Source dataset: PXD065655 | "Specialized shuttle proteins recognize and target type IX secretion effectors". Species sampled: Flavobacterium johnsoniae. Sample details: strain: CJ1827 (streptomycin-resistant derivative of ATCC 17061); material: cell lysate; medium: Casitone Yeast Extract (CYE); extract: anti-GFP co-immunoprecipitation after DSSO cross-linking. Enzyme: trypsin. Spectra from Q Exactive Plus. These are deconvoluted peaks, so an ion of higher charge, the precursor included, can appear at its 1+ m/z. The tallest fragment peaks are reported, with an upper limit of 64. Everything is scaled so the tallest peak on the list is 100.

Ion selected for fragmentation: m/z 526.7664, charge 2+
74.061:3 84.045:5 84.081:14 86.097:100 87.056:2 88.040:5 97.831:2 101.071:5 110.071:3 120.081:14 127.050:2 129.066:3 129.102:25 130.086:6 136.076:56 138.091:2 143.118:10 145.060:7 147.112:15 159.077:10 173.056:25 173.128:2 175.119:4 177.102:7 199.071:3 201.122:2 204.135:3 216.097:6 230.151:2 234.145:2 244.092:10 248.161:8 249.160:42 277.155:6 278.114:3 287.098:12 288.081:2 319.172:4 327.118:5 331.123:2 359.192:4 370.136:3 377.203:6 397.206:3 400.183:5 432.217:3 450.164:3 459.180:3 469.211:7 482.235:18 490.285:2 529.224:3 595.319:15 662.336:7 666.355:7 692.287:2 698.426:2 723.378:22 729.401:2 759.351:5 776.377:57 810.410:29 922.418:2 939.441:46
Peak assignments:
74.061: imm. T
84.045: imm. E-H2O
84.081: imm. K-NH3
86.097: imm. L/I
87.056: imm. N
129.102: y1-H2O
130.086: y1-NH3
136.076: imm. Y
147.112: y1
230.151: y2-H2O
248.161: y2
249.160: a2
277.155: b2
278.114: internal-YN
287.098: internal-ND[Carbamidomethyl]
359.192: y3-H2O
377.203: y3
400.183: internal-ND[Carbamidomethyl]L
450.164: internal-YND[Carbamidomethyl]
490.285: y4
529.224: internal-ND[Carbamidomethyl]LE
662.336: y5
759.351: y6-NH3
776.377: y6
922.418: y7-NH3
939.441: y7
Peptide call: IYND[Carbamidomethyl]LETK
How sure: probable
Modifications: carbamidomethylation on D4
Molecular formula: C46H73N11O17
Theoretical neutral mass: 1051.5186 Da
Explained intensity: 63%
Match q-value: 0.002
Neutral mass: 1051.518 Da